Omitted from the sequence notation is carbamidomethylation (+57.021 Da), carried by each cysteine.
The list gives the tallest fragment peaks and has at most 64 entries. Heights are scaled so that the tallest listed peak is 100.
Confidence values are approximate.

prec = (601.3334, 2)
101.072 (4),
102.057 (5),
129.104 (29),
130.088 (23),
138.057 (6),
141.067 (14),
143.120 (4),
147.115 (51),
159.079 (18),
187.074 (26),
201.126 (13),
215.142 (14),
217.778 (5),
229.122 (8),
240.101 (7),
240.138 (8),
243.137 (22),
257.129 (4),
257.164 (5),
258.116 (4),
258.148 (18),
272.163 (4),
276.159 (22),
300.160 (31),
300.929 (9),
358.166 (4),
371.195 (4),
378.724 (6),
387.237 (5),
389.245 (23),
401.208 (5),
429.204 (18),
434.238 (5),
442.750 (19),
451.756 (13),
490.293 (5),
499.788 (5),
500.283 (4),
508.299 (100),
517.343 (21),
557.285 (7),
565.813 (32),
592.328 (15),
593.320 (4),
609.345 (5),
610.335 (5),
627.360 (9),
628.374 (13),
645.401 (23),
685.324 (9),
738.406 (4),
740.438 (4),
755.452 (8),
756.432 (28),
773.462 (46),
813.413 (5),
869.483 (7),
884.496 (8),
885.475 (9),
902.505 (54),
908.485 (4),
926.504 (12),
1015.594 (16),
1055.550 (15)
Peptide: ADLEQQKLEK
Confidence in the match: high, 99%
Modifications: none
Calculated mass: 1200.6350 Da
Share of listed intensity explained: 87%
Protein: NlpC/P60 family protein (RAK27_08895, A0AAW9JQM7)
Taxon: Carnobacterium maltaromaticum
Stretches of unproven order: none
Identified fragments: y8++ 508.299, y7 902.505, y1 147.115, y6 773.462, y9++ 565.813, b3 300.160, y1-H2O 129.104, y6-NH3 756.432, b2 187.074, y3 389.245, y1-NH3 130.088, y5 645.401, int. LE 243.137, y2 276.159, y4 517.343, y7-H2O++ 442.750, y2-H2O 258.148, b4 429.204, a2 159.079, y8 1015.594, precursor-H2O++ 592.328, b9 1055.550, int. LE-CO 215.142, y7++ 451.756, int. DL-CO 201.126, y5-NH3 628.374, b8 926.504, y7-NH3 885.475, b6 685.324, y6-H2O 755.452, int. DL 229.122, y7-H2O 884.496, y6-NH3++ 378.724, y8-NH3++ 499.788, imm E 102.057, y6++ 387.237, b7 813.413, a4 401.208, int. QK 257.164, int. QQ 257.129, a3 272.163, imm Q 101.072, int. DLE 358.166, int. LEQ 371.195

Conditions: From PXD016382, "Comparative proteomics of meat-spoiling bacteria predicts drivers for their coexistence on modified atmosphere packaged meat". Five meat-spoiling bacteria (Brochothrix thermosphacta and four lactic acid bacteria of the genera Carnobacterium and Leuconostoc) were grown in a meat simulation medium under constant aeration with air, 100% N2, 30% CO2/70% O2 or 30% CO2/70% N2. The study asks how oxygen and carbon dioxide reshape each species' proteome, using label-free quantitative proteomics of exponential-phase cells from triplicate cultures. Sample conditions: material: bacterial cells; medium: meat simulation medium; time: exponential growth phase. The protease here was trypsin. The instrument in this experiment was Q Exactive HF-X; ions were fragmented by HCD.